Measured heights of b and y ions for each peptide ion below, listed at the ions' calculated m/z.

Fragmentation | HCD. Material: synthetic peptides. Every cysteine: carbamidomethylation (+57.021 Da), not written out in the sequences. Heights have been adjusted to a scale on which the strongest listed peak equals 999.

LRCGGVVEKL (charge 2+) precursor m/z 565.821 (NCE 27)
132.102	30	y1
260.197	250	y2
270.192	10	b2
371.705	30	b7^2
389.239	90	y3
436.226	40	b8^2
488.308	30	y4
500.274	120	b9^2
509.279	270	y9^2
544.266	20	b5
643.334	170	b6
742.403	539	b7
861.450	10	y8
871.445	999	b8
999.540	40	b9

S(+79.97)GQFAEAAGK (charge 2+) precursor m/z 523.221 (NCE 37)
147.113	300	y1
204.134	619	y2
225.027	20	b2
275.171	470	y3
346.208	480	y4
353.086	170	b3
475.251	290	y5
546.288	529	y6
693.357	999	y7
821.415	20	y8
878.437	30	y9

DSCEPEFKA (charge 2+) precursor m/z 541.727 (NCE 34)
203.066	230	b2
218.150	400	y2
296.160	60	y5^2
363.097	150	b3
365.218	440	y3
440.697	60	y7^2
492.139	50	b4
494.261	60	y4
591.314	999	y5
718.235	10	b6
720.356	120	y6
880.387	160	y7

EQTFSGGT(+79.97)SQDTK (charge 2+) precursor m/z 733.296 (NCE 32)
147.113	90	y1
248.160	340	y2
258.108	569	b2
359.156	240	b3
363.187	160	y3
491.246	80	y4
578.278	490	y5
816.313	90	y7
873.335	579	y8
960.367	999	y9
1107.435	230	y10
1208.483	420	y11